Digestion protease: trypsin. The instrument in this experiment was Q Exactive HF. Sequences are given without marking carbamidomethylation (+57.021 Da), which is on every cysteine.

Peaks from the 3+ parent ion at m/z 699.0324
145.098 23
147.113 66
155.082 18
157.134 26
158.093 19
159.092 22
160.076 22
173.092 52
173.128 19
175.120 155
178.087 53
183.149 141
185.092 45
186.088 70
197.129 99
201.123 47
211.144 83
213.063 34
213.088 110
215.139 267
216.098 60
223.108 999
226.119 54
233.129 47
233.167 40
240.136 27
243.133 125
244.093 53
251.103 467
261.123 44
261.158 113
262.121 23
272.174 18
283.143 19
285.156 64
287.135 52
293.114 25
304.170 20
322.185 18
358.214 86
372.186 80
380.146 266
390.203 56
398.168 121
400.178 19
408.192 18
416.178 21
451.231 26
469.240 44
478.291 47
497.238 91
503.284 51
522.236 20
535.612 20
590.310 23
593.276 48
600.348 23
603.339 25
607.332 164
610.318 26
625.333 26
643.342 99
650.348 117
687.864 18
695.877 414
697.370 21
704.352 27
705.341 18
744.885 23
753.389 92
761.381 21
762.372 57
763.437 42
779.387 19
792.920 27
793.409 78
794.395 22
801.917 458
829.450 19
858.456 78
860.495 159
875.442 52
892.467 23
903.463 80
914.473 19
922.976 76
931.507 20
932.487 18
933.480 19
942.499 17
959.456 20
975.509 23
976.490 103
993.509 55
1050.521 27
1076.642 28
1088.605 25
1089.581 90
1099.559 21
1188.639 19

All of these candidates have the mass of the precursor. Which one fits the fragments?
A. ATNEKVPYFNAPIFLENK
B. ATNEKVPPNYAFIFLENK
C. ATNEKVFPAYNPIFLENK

Answer: A (ATNEKVPYFNAPIFLENK). Match counts for b and y ions: 14 for A, 10 for B and 11 for C.

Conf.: secure
What each peak is: [(145.098, "a2"), (147.113, "y1"), (155.082, "b2-H2O"), (173.092, "b2"), (261.158, "y2"), (287.135, "b3"), (372.186, "y3-H2O"), (390.203, "y3"), (398.168, "b4-H2O"), (416.178, "b4"), (503.284, "y4"), (625.333, "b6-H2O"), (643.342, "b6"), (650.348, "y5"), (763.437, "y6"), (860.495, "y7"), (903.463, "b8"), (931.507, "y8"), (1050.521, "b9")]